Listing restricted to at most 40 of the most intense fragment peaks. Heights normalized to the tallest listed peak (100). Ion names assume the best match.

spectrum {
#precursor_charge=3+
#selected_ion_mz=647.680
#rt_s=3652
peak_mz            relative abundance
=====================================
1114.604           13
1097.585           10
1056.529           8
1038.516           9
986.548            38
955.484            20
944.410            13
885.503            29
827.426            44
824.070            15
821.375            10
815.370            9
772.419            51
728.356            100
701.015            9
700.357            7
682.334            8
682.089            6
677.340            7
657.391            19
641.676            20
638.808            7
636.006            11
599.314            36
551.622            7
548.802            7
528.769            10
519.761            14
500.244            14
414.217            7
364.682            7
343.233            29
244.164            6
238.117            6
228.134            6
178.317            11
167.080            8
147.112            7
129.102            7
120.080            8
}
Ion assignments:
ion	m/z
y1 +K	147.112
y3 +PV	343.233
y6 +SNL	657.391
y7 +D	772.419
y8 +L	885.503
y9 +T	986.548
y10 +Q	1114.604
b4	500.244
b5 +V	599.314
b6 +E	728.356
b6(2+)	364.682
b7 +V	827.426
b7(2+)	414.217
b8 +Q	955.484
b9 +T	1056.529
b9(2+)	528.769
y1-H2O	129.102
y10-NH3	1097.585
y10-H2O(2+)	548.802
b9-H2O	1038.516
b9-H2O(2+)	519.761
b12-H2O(2+)	677.340
a6	700.357
parent-H2O(3+)	641.676
internal VQ	228.134
Best hit: REDVVEVQTLDSNLPVK (99%)
Modified residues: none; Chemical formula: C83H141N23O30; Theoretical neutral mass: 1940.0215 Da; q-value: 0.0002; Neutral mass: 1940.018 Da; Order not shown by the fragments: R1-V4, S12-L14, P15-V16

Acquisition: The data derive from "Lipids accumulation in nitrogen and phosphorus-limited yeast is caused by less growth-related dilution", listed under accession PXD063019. Species in the dataset: Yarrowia lipolytica and Rhodotorula toruloides. Sample conditions: strain: IFO0880; material: cells; method: label-free data-dependent acquisition, Orbitrap Fusion Lumos. Cleavage enzyme: trypsin. Fragmentation was done with HCD.